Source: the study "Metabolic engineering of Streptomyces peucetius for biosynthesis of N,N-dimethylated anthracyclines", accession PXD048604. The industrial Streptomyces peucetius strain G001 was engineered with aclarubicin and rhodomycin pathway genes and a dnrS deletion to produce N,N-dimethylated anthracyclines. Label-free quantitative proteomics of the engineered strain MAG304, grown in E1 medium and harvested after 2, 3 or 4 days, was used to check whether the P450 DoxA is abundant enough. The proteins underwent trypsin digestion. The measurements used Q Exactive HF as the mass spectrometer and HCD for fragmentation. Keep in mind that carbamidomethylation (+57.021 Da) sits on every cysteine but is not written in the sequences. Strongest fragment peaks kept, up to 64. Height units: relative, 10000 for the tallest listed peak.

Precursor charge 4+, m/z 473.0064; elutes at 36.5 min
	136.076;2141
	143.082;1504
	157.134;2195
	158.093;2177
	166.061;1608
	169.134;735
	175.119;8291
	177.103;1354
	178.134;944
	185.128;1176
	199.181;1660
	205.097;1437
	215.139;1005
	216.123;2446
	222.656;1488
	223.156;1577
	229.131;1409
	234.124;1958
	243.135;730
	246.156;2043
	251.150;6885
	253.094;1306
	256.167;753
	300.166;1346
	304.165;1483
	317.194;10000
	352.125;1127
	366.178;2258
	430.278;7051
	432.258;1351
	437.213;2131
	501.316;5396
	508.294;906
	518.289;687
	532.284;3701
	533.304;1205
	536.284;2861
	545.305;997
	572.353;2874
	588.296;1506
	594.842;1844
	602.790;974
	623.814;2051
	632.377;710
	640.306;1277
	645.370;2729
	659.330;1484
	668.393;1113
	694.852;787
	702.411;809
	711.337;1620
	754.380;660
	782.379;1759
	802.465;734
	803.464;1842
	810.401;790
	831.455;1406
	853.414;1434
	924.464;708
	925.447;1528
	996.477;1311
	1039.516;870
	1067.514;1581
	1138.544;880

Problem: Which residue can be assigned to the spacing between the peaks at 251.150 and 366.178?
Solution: The difference is 115.028, which corresponds to aspartate (D), residue mass 115.027.

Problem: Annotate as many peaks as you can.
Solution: 175.119 y1; 246.156 y2; 317.194 y3; 430.278 y4; 501.316 y5; 572.353 y6; 251.150 b2; 366.178 b3; 437.213 b4; 536.284 b5; 588.296 b11 2+; 623.814 b12 2+; 659.330 b13 2+; 694.852 b14 2+; 158.093 y1-NH3; 229.131 y2-NH3; 300.166 y3-NH3; 223.156 a2; 143.082 int(AA); 157.134 int(AI-CO); 185.128 int(AI); 253.094 int(HD); 256.167 int(AAI); 640.306 int(PGRAEE)

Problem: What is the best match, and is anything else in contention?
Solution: LHDAVPGRAEEAAAAIAAR
Conf.: near certain
Could also be: n/a

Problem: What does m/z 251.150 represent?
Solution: m/z 251.150, ion b2, the first 2 residues (LH), charge 1+.

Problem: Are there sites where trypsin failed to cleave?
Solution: 1, located after R8.